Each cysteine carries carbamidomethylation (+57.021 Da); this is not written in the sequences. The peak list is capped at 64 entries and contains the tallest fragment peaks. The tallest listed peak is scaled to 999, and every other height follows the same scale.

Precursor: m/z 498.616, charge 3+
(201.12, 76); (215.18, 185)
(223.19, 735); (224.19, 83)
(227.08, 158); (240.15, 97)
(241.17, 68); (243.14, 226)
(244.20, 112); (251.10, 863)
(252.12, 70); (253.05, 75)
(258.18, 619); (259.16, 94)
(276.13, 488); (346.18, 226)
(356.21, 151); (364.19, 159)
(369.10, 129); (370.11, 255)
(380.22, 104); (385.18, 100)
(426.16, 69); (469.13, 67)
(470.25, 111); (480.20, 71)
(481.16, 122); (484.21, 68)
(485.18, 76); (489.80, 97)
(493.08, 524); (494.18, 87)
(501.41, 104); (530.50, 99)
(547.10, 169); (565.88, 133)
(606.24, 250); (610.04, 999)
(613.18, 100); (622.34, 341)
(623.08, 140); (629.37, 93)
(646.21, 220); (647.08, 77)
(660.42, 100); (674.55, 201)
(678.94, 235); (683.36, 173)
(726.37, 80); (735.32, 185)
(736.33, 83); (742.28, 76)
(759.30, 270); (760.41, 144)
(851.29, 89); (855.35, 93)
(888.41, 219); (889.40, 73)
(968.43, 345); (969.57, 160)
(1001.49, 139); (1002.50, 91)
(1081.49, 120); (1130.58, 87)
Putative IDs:
  HLLELELVRDEK - 0.99
Modifications: none; Molecular formula: C66H112N18O21; Intensity explained: 55%; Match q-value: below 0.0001; From protein: DNA polymerase III PolC-type (polC, P13267); Species: Bacillus subtilis; Neutral mass: 1492.826 Da; Stretches of unproven order: R9-D10
Matched peaks: {"y2": 276.13, "y4": 547.10, "y5": 646.21, "y6": 759.30, "y6++": 380.22, "y7": 888.41, "y8": 1001.49, "y8++": 501.41, "y9": 1130.58, "y9++": 565.88, "y10++": 622.34, "y11++": 678.94, "b2": 251.10, "b3": 364.19, "b5": 606.24, "b6": 735.32, "b10++": 610.04, "b11++": 674.55, "y6-NH3": 742.28, "b3-H2O": 346.18, "a2": 223.19, "y5 M+1": 647.08, "b6 M+1": 736.33, "y6 M+1": 760.41, "y7 M+1": 889.40, "y8 M+1": 1002.50}

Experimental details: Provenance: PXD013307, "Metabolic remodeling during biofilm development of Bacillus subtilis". The sample analysed here came from Bacillus subtilis subsp. subtilis NCIB 3610 = ATCC 6051 = DSM 10. The sample: strain: NCIB 3610; material: pellicle biofilm cells; time: 32 h. Peptides were produced with trypsin as the protease. Ion dissociation was performed by HCD. MS2 resolution: low (0.5 m/z tolerance).